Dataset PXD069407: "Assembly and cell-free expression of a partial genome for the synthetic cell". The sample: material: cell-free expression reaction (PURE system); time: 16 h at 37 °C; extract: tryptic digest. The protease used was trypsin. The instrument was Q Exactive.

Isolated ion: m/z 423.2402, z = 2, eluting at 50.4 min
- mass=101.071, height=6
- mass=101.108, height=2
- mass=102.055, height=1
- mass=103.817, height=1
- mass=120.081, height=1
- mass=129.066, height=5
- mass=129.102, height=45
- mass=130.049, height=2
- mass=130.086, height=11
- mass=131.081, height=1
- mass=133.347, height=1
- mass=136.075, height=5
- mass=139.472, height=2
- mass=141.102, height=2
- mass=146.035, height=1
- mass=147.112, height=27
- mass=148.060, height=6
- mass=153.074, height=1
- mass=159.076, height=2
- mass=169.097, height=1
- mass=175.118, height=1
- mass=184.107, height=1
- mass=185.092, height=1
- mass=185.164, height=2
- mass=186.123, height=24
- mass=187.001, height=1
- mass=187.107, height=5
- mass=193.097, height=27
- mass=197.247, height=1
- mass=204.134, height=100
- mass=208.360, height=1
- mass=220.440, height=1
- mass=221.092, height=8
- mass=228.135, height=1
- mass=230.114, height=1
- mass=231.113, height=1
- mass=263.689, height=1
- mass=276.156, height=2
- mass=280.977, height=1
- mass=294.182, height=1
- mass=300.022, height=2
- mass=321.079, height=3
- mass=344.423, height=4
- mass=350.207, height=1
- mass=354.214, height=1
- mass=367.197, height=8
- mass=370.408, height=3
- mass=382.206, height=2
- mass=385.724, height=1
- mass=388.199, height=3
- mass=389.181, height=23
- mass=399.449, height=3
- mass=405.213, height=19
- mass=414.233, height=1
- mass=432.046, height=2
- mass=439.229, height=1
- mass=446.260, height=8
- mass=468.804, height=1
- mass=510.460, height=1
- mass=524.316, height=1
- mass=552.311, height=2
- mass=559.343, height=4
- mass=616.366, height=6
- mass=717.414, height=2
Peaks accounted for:
- 101.071: a2
- 101.108: imm K
- 102.055: imm E
- 129.066: b2
- 130.049: y1-H2O
- 148.060: y1
- 230.114: b3
- 276.156: y2
- 350.207: y7-H2O²⁺
- 382.206: b5-H2O
- 385.724: y8-H2O²⁺
- 414.233: parent-H2O²⁺
- 439.229: b6-H2O
- 446.260: y4
- 552.311: b7-H2O
- 559.343: y5
- 616.366: y6
- 717.414: y7
Candidates, best first: {"GATGLGLKE": "90%"}
Mods: none
Elemental formula: C36H64N10O13
Explained intensity: 13%
Backbone bonds with an ion: 6 of 8
From protein: Large ribosomal subunit protein bL12 (rplL, P0A7K4)
Measured neutral mass: 844.466 Da